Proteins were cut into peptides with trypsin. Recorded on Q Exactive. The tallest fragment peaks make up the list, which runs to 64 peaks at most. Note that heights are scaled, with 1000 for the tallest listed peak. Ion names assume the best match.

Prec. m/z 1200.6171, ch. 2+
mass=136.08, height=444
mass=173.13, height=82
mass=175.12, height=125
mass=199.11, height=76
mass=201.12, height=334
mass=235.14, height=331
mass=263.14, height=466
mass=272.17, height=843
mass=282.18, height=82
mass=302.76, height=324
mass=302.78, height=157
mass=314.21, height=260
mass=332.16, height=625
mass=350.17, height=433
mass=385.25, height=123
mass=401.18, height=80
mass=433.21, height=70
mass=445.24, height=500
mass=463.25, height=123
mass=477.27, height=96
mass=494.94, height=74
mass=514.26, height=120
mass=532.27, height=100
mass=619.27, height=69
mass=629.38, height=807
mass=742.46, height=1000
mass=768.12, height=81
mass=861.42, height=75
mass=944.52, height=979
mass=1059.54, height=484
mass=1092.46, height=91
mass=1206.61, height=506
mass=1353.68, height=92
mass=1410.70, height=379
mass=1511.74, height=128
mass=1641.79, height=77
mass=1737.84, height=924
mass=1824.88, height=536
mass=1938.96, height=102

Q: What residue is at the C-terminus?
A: Arginine (R).

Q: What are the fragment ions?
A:
m/z 175.12: y1
m/z 272.17: y2
m/z 385.25: y3
m/z 629.38: y5
m/z 742.46: y6
m/z 944.52: y8
m/z 1059.54: y9
m/z 1206.61: y10
m/z 1353.68: y11
m/z 1410.70: y12
m/z 1511.74: y13
m/z 1737.84: y15
m/z 1824.88: y16
m/z 263.14: b2
m/z 350.17: b3
m/z 463.25: b4
m/z 332.16: b3-H2O
m/z 445.24: b4-H2O
m/z 235.14: a2
m/z 173.13: int. SL-CO
m/z 201.12: int. SL
m/z 314.21: int. SLL
m/z 136.08: immonium Y

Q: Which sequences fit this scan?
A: YVSLLSPETGFFDSDLPFIPR
Estimated confidence: 99%
Not ruled out: none

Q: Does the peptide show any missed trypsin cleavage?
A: Zero.